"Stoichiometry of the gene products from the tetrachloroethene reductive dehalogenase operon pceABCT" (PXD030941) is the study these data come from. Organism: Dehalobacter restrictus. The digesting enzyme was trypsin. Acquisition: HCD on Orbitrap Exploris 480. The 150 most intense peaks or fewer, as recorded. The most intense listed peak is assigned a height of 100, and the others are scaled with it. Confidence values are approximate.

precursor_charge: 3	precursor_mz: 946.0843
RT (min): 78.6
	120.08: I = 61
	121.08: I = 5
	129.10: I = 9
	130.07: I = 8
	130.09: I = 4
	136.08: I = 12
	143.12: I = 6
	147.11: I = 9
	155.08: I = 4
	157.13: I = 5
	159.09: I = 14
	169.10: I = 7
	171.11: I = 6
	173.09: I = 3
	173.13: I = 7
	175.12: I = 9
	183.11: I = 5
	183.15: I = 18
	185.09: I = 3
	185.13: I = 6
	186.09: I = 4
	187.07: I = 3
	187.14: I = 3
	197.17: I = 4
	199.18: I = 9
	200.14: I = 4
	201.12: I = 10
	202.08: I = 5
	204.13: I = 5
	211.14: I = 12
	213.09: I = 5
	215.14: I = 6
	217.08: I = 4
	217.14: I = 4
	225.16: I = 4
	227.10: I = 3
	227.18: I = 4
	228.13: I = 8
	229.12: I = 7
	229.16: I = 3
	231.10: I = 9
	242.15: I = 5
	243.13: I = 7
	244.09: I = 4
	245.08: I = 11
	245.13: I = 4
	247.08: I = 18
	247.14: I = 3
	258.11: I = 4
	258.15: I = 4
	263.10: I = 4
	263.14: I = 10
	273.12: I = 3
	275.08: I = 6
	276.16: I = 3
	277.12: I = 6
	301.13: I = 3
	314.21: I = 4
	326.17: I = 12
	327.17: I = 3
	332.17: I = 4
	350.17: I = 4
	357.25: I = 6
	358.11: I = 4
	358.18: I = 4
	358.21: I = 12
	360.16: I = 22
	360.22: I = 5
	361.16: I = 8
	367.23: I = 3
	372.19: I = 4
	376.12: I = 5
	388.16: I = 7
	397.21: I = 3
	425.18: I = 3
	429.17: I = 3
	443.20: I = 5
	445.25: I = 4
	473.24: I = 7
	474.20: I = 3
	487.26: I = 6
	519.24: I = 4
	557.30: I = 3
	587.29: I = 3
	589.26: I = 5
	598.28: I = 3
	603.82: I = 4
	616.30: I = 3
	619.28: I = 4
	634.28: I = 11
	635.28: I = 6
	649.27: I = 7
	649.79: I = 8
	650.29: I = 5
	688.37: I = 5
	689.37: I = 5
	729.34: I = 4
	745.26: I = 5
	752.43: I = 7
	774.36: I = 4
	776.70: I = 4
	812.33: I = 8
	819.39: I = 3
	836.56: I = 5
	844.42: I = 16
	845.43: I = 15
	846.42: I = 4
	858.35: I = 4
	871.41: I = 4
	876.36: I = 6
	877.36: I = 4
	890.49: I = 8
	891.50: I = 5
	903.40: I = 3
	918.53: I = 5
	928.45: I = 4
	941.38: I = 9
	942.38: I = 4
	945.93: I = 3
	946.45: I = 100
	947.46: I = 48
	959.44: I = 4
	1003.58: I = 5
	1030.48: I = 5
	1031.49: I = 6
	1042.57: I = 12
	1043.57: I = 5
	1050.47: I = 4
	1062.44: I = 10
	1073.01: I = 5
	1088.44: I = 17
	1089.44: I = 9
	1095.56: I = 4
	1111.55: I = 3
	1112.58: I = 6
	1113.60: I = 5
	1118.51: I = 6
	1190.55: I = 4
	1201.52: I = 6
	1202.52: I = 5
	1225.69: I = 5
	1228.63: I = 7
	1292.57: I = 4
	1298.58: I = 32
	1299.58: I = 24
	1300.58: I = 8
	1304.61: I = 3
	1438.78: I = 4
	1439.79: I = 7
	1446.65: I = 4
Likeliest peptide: EDMINC[+57.0215]LWVTEFPLFEYDEEEK (99%)
Formula: C128H182N26O43S2; Monoisotopic mass: 2835.2296 Da; Share of listed intensity explained: 32%; Bond coverage: 12 of 21; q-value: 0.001; From protein: Aspartate--tRNA(Asp/Asn) ligase (aspS, A0A857DHC8); Location: 422-443; Measured neutral mass: 2835.231 Da; Order not fixed by the main ion series: E1-D2, I4-L7, V9-F12, D18-E20
Assigned peaks: y1 +K (147.11) | y2 +E (276.16) | y5 +DEE (649.27) | y6 +Y (812.33) | y7 +E (941.38) | y8 +F (1088.44) | y9 +L (1201.52) | y10 +P (1298.58) | y10++ (649.79) | b2 +ED (245.08) | b3 +M (376.12) | b7 (876.36) | b8 +W (1062.44) | y1-H2O (129.10) | y1-NH3 (130.09) | y2-H2O (258.15) | b3-H2O (358.11) | b6-H2O (745.26) | b7-H2O (858.35) | a2 (217.08) | int(DMI) (360.16) | int(INC[+57.0215]) (388.16) | int(DMIN) (474.20) | int(EFPL) (487.26) | imm(F) (120.08) | imm(Y) (136.08) | imm(W) (159.09) | imm(F) 13C (121.08) | int(DMI) 13C (361.16) | y10++ 13C (650.29) | b7 13C (877.36) | y7 13C (942.38) | y8 13C (1089.44) | y9 13C (1202.52) | y10 13C (1299.58) | y10 13C2 (1300.58)